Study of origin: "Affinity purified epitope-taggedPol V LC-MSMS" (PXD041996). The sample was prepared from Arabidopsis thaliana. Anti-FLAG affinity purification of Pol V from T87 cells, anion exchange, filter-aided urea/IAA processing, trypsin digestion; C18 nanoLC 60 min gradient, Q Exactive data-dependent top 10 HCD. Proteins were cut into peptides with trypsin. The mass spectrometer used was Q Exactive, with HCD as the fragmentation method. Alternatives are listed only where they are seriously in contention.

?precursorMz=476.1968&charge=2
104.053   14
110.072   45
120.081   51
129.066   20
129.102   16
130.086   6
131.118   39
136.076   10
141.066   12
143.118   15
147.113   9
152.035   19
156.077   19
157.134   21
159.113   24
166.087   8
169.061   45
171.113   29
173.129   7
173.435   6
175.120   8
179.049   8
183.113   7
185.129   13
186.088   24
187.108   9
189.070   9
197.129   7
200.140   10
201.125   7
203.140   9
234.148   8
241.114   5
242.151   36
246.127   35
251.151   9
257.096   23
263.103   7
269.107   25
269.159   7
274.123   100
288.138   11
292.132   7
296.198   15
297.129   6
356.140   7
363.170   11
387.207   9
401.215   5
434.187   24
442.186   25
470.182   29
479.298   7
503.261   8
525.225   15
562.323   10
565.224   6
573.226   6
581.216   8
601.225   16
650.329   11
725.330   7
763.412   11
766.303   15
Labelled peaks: 166.09 y1; 297.13 y2; 434.19 y3; 565.22 y4; 766.30 y7; 186.09 b2; 169.06 b2-NH3; 356.14 SMH internal; 104.05 imm M; 110.07 imm H; 120.08 imm F
Potential peptides: {"GQGGSMHMF": "firm, 99%"}
Modified residues: none
Termini: one end was not made by the enzyme
Stretches of unproven order: G1-Q2, G3-S5